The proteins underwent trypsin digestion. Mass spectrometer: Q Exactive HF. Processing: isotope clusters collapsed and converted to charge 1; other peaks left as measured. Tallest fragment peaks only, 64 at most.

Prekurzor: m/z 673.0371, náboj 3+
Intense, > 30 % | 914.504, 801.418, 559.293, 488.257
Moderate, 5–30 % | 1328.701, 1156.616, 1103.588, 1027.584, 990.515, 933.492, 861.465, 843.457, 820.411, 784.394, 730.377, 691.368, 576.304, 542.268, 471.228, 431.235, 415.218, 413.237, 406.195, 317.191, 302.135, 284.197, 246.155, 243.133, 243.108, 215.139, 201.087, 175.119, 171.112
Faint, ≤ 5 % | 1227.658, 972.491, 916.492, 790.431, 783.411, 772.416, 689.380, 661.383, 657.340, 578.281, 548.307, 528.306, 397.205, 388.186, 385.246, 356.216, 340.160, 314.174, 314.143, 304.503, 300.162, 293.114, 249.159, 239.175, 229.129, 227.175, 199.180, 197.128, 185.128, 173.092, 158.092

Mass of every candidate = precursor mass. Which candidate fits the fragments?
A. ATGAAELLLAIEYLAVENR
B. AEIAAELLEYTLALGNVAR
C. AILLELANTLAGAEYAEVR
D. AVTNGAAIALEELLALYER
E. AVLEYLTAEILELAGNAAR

E, i.e. AVLEYLTAEILELAGNAAR.

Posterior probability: 0.99
Annotation: y1-NH3 158.092, b2 171.112, TA internal 173.092, y1 175.119, LA internal 185.128, LT-H2O internal 197.128, IL-CO internal 199.180, AE internal 201.087, LT internal 215.139, IL internal 227.175, y2-NH3 229.129, AGN internal 243.108, LE internal 243.133, y2 246.155, b3 284.197, EY internal 293.114, y3-NH3 300.162, TAE internal 302.135, AGNA internal 314.143, y3 317.191, EIL internal 356.216, a4 385.246, LEY-H2O internal 388.186, LEY internal 406.195, b4 413.237, LTAE internal 415.218, y4 431.235, y5-NH3 471.228, y5 488.257, y6-NH3 542.268, a5 548.307, y6 559.293, b5 576.304, b6 689.380, b7-H2O 772.416, y8-H2O 783.411, y8-NH3 784.394, b7 790.431, y8 801.418, b8-H2O 843.457, b8 861.465, y9 914.504, b9-H2O 972.491, b9 990.515, y10 1027.584, b10 1103.588, y11 1156.616, y12 1227.658, y13 1328.701